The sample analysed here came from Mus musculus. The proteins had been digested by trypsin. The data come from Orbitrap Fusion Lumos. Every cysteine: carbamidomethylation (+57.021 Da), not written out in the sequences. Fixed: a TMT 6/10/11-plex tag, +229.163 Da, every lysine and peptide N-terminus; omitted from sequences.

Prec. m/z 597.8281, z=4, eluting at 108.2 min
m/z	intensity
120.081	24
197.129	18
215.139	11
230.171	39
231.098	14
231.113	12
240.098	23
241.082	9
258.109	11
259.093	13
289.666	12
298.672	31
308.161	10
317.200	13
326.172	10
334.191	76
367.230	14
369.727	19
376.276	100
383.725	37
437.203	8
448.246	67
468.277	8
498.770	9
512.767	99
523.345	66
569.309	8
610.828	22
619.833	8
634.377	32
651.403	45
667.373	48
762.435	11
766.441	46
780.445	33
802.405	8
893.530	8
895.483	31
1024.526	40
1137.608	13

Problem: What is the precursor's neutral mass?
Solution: It is 2387.283 Da, since (m/z − 1.00728) × 4 gives that value.

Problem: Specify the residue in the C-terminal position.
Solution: K (lysine).

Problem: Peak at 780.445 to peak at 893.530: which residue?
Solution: Gap of 113.085 observed, consistent with residue mass 113.084 for leucine or isoleucine (L/I).

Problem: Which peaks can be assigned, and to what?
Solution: 120.081 F immonium; 197.129 internal LT-H2O; 215.139 internal LT; 230.171 tag ion; 231.098 internal TE; 240.098 internal EQ-H2O; 241.082 internal EE-H2O; 258.109 internal EQ; 259.093 internal EE; 289.666 b3-H2O 2+; 298.672 b3 2+; 334.191 b4 2+; 367.230 b1; 376.276 y1; 383.725 b5 2+; 448.246 b6 2+; 468.277 b2; 512.767 b7 2+; 523.345 y2; 569.309 b8 2+; 610.828 b9-H2O 2+; 619.833 b9 2+; 634.377 y3-NH3; 651.403 y3; 667.373 b4; 762.435 y4-H2O; 766.441 b5; 780.445 y4; 893.530 y5; 895.483 b6; 1024.526 b7; 1137.608 b8

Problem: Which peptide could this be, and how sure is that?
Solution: HTQAVEELTEQLEQFK
Estimated confidence: 0.99
Also possible: none close

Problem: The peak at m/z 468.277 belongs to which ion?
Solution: Ion: b2. m/z: 468.277. Corresponds to the first 2 residues (HT), charge 1+.